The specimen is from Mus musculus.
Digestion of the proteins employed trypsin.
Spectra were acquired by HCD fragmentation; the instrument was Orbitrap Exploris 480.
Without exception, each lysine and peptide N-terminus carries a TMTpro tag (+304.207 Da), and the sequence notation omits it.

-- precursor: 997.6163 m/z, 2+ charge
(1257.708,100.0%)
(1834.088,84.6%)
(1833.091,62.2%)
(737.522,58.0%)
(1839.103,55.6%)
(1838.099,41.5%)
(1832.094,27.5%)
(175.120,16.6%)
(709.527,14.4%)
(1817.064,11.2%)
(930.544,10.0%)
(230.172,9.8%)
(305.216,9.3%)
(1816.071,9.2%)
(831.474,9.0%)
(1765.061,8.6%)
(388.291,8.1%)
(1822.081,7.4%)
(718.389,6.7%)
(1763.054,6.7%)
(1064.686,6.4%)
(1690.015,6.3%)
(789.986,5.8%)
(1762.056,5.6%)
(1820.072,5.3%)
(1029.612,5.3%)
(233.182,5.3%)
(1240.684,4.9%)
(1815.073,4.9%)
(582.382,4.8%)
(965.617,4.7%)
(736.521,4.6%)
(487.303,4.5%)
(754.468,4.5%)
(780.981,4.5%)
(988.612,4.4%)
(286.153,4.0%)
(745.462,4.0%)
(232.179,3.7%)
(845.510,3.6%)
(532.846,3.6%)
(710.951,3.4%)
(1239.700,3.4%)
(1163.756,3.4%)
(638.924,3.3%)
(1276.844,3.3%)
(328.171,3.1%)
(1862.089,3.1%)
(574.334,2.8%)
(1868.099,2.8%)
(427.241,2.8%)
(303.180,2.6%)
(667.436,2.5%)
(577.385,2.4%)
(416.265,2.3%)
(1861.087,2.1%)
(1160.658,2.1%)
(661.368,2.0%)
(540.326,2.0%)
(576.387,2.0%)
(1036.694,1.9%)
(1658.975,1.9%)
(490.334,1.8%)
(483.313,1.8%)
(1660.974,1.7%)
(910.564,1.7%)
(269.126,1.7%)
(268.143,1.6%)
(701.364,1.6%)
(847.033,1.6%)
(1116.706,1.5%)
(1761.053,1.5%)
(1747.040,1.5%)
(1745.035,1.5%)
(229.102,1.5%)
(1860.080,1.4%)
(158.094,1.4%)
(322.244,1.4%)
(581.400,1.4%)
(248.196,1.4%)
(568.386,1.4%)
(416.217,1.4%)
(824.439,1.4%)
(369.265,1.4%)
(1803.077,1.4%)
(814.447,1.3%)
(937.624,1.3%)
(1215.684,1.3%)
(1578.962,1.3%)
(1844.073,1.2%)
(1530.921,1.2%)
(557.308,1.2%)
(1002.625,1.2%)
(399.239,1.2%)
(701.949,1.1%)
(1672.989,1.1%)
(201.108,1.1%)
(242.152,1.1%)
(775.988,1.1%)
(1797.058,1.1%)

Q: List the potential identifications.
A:
* KPMVVLGSSALQR (secure, 99%)

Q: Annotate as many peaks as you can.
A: {"y1-NH3": 158.094, "y1": 175.120, "PM-CO internal": 201.108, "PM internal": 229.102, "LQ internal": 242.152, "y2-NH3": 286.153, "y2": 303.180, "whole tag": 305.216, "PMV internal": 328.171, "y3-NH3": 399.239, "y3": 416.265, "PMVV internal": 427.241, "y4": 487.303, "PMVVL internal": 540.326, "y5-NH3": 557.308, "y5": 574.334, "b6^2": 638.924, "y6": 661.368, "b7^2": 667.436, "y7-NH3": 701.364, "b8-H2O^2": 701.949, "a1": 709.527, "b8^2": 710.951, "y7": 718.389, "b1": 737.522, "b9-H2O^2": 745.462, "b9^2": 754.468, "b10-H2O^2": 780.981, "b10^2": 789.986, "y8-NH3": 814.447, "y8": 831.474, "b12^2": 910.564, "y9": 930.544, "a3": 937.624, "b3": 965.617, "prec-H2O^2": 988.612, "y10": 1029.612, "a4": 1036.694, "b4": 1064.686, "y11": 1160.658, "b5": 1163.756, "y12-H2O": 1239.700, "y12-NH3": 1240.684, "y12": 1257.708, "b6": 1276.844, "b10": 1578.962, "b12-NH3": 1803.077}

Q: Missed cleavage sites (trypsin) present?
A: There are none.

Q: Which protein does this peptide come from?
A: NADH-ubiquinone oxidoreductase 75 kDa subunit, mitochondrial (Ndufs1, Q91VD9), residues 471 to 483.

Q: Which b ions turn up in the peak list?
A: b1, b3, b4, b5, b6, b7, b8, b9, b10 and b12.